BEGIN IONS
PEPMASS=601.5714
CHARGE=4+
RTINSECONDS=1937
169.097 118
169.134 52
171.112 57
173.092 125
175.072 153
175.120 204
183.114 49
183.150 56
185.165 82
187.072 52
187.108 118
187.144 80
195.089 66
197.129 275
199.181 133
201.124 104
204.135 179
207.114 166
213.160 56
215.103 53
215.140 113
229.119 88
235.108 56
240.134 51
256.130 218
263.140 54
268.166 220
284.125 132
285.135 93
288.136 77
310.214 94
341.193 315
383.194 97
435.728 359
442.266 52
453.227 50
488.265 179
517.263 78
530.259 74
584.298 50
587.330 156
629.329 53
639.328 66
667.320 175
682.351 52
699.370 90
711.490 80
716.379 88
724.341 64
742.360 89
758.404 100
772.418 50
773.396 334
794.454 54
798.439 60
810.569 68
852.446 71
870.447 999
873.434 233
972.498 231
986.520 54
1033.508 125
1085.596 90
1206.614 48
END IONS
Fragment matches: 870.45 -> y8+, 435.73 -> y8++, 773.40 -> y7+, 341.19 -> y3+, 197.13 -> LT-H2O internal, 873.43 -> b8+, 972.50 -> b9+, 256.13 -> b3-H2O+, 204.14 -> y2+, 488.27 -> y4+, 667.32 -> PGEVFH internal, 207.11 -> AY-CO internal, 587.33 -> y5+, 175.07 -> b2+, 284.13 -> PGE internal, 1033.51 -> y9+, 173.09 -> TA internal, 187.11 -> y2-NH3+, 215.14 -> LT internal, 201.12 -> VE-CO internal, 758.40 -> b7+, 383.19 -> PGEV internal, 285.14 -> FH internal, 1085.60 -> b10+, 229.12 -> VE internal, 716.38 -> y6+, 185.17 -> VL-CO internal, 187.14 -> LT-CO internal, 517.26 -> y9++, 530.26 -> PGEVF internal, 852.45 -> y8-H2O+, 195.09 -> HG internal, 235.11 -> AY internal, 213.16 -> VL internal, 215.10 -> VD internal, 442.27 -> KVDV internal, 187.07 -> GE internal
Candidate sequences:
1) SSVEQKVDVLLTAYPGEVFHGK - firm
PTMs: none | Chemical formula: C109H171N27O34 | Bond coverage: 13 of 21 | Protein match: Putative Heavy metal efflux system, membrane fusion protein (NITMOv2_2615, A0A0K2GDK0) | Protein positions: 305-326 | Taxon: Nitrospira moscoviensis | Neutral mass: 2402.256 Da | Stretches of unproven order: V3-V7, L11-A13, G21-K22

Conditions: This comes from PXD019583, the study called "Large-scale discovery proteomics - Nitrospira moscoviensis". The sample is from Nitrospira moscoviensis. Sample conditions: strain: M-1; genome: NZ_CP011801.1; material: cells; medium: NOB mineral salts medium with nitrite; setting: membrane bioreactor, steady state; extract: membrane protein fraction (DDM solubilised). enzyme=trypsin. Data were collected on Q Exactive.